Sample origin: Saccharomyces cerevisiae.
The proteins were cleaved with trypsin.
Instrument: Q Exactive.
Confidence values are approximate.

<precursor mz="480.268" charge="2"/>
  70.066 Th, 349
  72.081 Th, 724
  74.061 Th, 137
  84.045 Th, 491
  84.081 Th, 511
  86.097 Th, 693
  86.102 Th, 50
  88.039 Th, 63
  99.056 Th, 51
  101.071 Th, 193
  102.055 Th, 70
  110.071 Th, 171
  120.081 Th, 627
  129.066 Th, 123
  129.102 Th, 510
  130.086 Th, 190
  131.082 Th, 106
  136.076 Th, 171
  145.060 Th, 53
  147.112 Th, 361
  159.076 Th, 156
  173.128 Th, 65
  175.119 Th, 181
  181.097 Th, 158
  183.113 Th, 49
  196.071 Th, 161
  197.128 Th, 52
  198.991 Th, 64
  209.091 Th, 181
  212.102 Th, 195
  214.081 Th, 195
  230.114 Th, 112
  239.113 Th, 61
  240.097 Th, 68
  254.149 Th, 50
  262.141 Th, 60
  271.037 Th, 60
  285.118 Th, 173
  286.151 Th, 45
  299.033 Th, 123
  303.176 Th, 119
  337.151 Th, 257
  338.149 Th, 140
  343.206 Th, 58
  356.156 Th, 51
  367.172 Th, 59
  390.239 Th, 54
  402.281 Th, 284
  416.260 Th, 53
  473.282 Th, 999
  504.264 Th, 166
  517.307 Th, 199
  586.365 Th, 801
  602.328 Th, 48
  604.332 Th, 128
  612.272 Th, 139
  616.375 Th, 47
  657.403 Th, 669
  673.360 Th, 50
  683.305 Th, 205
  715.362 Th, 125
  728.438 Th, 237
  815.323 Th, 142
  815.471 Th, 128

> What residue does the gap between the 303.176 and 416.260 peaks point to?
The match is leucine or isoleucine (L/I): gap 113.084, residue mass 113.084.

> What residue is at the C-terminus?
R (arginine).

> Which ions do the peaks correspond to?
175.119: y1 +R
303.176: y2 +Q
416.260: y3 +L
473.282: y4 +G
586.365: y5 +L
657.403: y6 +A
728.438: y7 +A
815.471: y8 +S
145.060: b2 +GS
286.151: y2-NH3
214.081: b3-H2O
285.118: b4-H2O
356.156: b5-H2O
212.102: internal SAA-H2O
230.114: internal SAA
84.045: Imm-Q-NH3
86.097: Imm-L/I
101.071: Imm-Q

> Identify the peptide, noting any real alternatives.
GSSAALGLQR [very high, 99%]